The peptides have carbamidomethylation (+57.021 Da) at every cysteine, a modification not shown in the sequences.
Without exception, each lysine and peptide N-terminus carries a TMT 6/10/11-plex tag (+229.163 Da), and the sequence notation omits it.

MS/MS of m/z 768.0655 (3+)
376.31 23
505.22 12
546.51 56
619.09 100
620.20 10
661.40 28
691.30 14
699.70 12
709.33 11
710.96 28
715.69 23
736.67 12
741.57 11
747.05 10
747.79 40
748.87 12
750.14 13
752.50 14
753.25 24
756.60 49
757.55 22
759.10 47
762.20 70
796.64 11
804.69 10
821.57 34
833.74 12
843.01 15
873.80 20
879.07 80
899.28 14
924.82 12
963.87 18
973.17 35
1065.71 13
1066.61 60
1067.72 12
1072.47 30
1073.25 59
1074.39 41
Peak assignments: y1 376.31 | y3 546.51 | y4 661.40 | y9++ 619.09 | y11++ 750.14 | y14++ 973.17 | b3 691.30 | b6 1066.61 | b10++ 753.25 | b11++ 821.57 | b12++ 879.07 | y7++ or b2 505.22 | parent-H2O+++ 762.20 | b6 isotope 1067.72
Matches:
1. QFWIFDVQNPDDVAK + a sodium ion in place of a proton (+21.982 Da) (site open) [highly likely]
Protein's organism: Mus musculus; Measured neutral mass: 2301.175 Da

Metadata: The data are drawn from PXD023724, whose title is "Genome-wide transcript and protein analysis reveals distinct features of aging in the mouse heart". Species: Mus musculus. Sample details: strain: Diversity Outbred; material: heart; mixed in run: 10 mice of ages 6, 12 and 18 months, both sexes. The digestion used trypsin. Measured on Orbitrap Fusion (CID). Fragment m/z values are accurate only to about 0.5.